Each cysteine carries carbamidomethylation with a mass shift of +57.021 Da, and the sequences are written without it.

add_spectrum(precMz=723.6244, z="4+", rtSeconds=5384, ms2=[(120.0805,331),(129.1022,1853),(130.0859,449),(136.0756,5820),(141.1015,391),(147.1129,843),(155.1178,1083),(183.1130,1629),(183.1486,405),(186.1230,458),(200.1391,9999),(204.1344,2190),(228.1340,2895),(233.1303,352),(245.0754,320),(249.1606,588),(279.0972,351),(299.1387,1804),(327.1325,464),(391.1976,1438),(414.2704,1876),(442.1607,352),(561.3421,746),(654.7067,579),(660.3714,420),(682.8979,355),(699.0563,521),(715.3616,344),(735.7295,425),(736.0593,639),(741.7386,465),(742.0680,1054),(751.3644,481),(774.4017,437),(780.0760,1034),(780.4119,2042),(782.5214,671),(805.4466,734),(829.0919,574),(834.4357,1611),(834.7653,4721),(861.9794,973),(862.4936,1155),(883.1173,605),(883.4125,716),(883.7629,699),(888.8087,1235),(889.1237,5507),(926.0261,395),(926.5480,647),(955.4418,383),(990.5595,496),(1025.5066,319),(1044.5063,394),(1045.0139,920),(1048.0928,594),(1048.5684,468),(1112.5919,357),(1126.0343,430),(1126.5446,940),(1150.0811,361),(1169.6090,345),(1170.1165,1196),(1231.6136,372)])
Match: NLYYDEDQKLNMKDNVRPLQPLGK
Confidence in the match: 0.99
Mods: none
Elemental formula: C127H203N35O40S
Calculated mass: 2890.4647 Da
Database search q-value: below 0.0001
Protein: Carbonic anhydrase 4 (Ca4, Q64444)
Residues: 248-271
Organism: Mus musculus
Precursor neutral mass: 2890.468 Da
Stretches of unproven order: N1-L2, E6-D7, N11-M12, K13-D14, N15-Q20, P21-L22
What each peak is:
ion	m/z
y(1)-H2O	129.1022
y(1)-NH3	130.0859
immonium Y	136.0756
y(1)	147.1129
y(2)-H2O	186.1230
a(2)	200.1391
y(2)	204.1344
b(2)	228.1340
internal DE	245.0754
internal YD	279.0972
internal YY-CO	299.1387
internal YY	327.1325
b(3)	391.1976
y(4)	414.2704
internal YYD	442.1607
y(10)++	561.3421
y(17)+++	660.3714
y(12)++	682.8979
y(19)+++	741.7386
y(19)+++ isotope	742.0680
y(20)+++	780.0760
y(20)+++ isotope	780.4119
y(14)++	805.4466
y(21)+++	834.4357
y(21)+++ isotope	834.7653
y(15)++	861.9794
y(16)++	926.0261
y(20)++	1169.6090

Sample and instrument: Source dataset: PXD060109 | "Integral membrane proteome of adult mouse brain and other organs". The sample originates from Mus musculus. Sample conditions: genotype: wild type; material: lung; extract: integral membrane fraction (carbonate-extracted); time: adult. Cleavage enzyme: trypsin.